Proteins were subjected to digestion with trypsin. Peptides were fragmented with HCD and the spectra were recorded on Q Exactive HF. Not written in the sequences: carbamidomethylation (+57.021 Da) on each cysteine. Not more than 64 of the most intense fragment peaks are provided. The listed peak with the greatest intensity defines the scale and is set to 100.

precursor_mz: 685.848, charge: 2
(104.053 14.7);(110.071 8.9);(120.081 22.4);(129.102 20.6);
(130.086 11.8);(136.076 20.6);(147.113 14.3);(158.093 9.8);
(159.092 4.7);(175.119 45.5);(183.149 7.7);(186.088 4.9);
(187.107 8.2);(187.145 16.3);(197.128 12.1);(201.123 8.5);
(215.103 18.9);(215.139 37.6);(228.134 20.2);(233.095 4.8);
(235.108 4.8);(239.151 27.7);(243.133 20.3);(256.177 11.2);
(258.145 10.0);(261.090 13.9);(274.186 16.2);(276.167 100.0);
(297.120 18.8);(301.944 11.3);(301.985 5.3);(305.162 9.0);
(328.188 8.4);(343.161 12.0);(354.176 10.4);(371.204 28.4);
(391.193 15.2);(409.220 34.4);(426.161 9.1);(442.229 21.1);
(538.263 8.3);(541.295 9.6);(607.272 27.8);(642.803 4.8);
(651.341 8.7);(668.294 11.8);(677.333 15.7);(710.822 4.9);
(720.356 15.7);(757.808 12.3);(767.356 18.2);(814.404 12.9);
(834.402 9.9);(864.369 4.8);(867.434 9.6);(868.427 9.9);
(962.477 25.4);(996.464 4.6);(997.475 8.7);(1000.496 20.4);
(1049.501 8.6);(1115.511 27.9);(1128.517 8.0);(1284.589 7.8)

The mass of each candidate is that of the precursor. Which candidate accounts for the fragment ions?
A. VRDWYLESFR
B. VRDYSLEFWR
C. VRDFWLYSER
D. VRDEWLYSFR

Choice A (VRDWYLESFR). Counting the matched b and y ions gives 12 for A, 5 for B, 7 for C and 8 for D.

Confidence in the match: almost certain
Marked peaks: {"175.119": "y(1)", "409.220": "y(3)", "371.204": "b(3)", "1115.511": "y(8)", "239.151": "b(2)-NH3", "962.477": "b(7)", "120.081": "imm F", "136.076": "imm Y", "1000.496": "y(7)", "677.333": "precursor-NH3(2+)", "720.356": "b(5)", "814.404": "y(6)", "256.177": "b(2)", "354.176": "b(3)-NH3", "158.093": "y(1)-NH3", "305.162": "y(2)-NH3", "651.341": "y(5)", "1049.501": "b(8)", "538.263": "y(4)", "159.092": "imm W"}